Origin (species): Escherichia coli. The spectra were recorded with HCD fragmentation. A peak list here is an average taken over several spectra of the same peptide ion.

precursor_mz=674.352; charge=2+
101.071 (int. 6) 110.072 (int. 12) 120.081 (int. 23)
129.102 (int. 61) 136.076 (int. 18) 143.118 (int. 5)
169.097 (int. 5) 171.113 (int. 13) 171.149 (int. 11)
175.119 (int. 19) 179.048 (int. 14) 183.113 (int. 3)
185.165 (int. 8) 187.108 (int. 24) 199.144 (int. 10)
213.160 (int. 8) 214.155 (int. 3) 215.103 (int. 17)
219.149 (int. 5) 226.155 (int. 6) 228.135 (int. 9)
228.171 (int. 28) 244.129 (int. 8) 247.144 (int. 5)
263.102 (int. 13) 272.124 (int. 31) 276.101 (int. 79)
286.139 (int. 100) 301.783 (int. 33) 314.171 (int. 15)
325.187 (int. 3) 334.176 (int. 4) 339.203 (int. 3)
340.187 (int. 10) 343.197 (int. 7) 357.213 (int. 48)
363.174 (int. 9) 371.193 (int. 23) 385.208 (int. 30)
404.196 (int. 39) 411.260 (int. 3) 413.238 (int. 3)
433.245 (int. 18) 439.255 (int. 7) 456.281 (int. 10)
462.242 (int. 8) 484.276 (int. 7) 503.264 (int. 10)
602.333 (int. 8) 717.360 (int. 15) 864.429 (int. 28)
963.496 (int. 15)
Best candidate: IGDVVFDVVKPC[Carbamidomethyl]
Est. probability: 99%
Next best: none
PTMs: carbamidomethylation on C12
Monoisotopic mass: 1346.6904 Da
Backbone bonds with an ion: 10 of 11
Residues the ladder does not order: I1-G2
Peak labels:
| m/z | ion |
|---|---|
| 179.048 | y1 |
| 276.101 | y2 |
| 404.196 | y3 |
| 503.264 | y4 |
| 602.333 | y5 |
| 717.360 | y6 |
| 864.429 | y7 |
| 963.496 | y8 |
| 171.113 | b2 |
| 286.139 | b3 |
| 385.208 | b4 |
| 484.276 | b5 |
| 143.118 | a2 |
| 357.213 | a4 |
| 456.281 | a5 |
| 171.149 | int VV-CO |
| 187.108 | int DV-CO |
| 199.144 | int VV |
| 215.103 | int DV |
| 219.149 | int VF-CO |
| 226.155 | int KP |
| 228.171 | int VK |
| 247.144 | int VF |
| 263.102 | int FD |
| 272.124 | int GDV |
| 314.171 | int DVV |
| 371.193 | int GDVV |
| 120.081 | imm. F |